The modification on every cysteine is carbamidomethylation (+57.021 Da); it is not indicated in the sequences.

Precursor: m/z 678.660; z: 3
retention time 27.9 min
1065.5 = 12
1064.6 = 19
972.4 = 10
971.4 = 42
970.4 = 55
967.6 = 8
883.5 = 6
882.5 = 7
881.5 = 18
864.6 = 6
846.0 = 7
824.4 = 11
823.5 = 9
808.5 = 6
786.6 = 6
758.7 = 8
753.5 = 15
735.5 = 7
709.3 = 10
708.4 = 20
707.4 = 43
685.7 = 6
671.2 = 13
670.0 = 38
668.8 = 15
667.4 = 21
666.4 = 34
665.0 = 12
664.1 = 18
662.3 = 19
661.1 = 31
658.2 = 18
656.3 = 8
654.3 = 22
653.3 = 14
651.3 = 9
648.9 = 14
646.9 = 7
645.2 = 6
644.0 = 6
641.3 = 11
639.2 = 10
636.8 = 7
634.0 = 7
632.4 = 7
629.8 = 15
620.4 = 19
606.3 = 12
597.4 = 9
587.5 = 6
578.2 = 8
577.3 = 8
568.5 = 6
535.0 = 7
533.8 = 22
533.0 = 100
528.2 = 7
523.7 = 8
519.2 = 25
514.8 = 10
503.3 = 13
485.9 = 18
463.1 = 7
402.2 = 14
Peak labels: 402.2 y4, 503.3 y5 +T, 666.4 y6 +Y, 753.5 y7 +S, 824.4 y8 +A, 881.5 y9 +G, 653.3 b7, 577.3 b13^2, 641.3 b15^2 +GA, 735.5 y7-H2O, 882.5 y9 M+1
Suggested sequence: HAQTGSASAGEGVGASYTGGLR (fairly high)
Calculated monoisotopic mass: 2032.9562 Da | Bonds covered: 7 of 21 | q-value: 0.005 | Observed mass: 2032.958 Da

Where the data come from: Taxon: Cutibacterium granulosum DSM 20700. Peptides were produced with trypsin as the protease. Fragmentation by CID; spectra measured on Orbitrap Fusion Lumos. Fragment tolerance: 0.5 m/z.